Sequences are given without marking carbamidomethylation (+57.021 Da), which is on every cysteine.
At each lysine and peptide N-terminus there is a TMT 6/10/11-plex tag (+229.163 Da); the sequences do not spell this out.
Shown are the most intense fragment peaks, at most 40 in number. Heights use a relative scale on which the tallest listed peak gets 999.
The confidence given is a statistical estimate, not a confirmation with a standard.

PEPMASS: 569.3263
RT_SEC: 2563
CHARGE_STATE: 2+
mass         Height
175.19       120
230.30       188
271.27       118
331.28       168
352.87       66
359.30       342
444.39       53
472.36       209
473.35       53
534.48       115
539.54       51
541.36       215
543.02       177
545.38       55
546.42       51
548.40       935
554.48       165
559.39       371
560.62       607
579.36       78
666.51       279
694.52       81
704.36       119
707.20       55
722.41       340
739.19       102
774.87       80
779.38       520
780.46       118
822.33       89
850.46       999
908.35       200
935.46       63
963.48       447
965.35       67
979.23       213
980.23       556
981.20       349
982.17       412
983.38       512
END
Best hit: ELSYQIR, 99%
PTMs: only the fixed ones
Monoisotopic mass: 1136.6393 Da
Matched intensity: 53%
Bond coverage: 6 of 6
Residues the ladder does not order: none
Assigned peaks: 175.19 = y1 +R; 579.36 = y4 +YQI; 666.51 = y5 +S; 779.38 = y6 +L; 359.30 = b1 +E; 472.36 = b2 +L; 559.39 = b3 +S; 722.41 = b4 +Y; 850.46 = b5 +Q; 963.48 = b6 +I; 271.27 = y2-NH3; 541.36 = b3-H2O; 704.36 = b4-H2O; 331.28 = a1; 444.39 = a2; 560.62 = precursor-H2O²⁺; 473.35 = b2 13C; 780.46 = y6 13C

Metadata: Taxonomy: Homo sapiens. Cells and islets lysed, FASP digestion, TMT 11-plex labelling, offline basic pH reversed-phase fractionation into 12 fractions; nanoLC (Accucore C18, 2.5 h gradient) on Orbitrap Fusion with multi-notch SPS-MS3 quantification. Conditions of this sample: run type: fraction series; material: hiPSC-derived pancreatic endocrine cells and adult pancreatic islets (mixed in TMT pool); extract: basic pH reversed-phase peptide fraction. Proteins were proteolysed with trypsin. Mass spectrometer: Orbitrap Fusion. Fragmentation method: CID. Expect fragment mass errors of up to 0.5 m/z.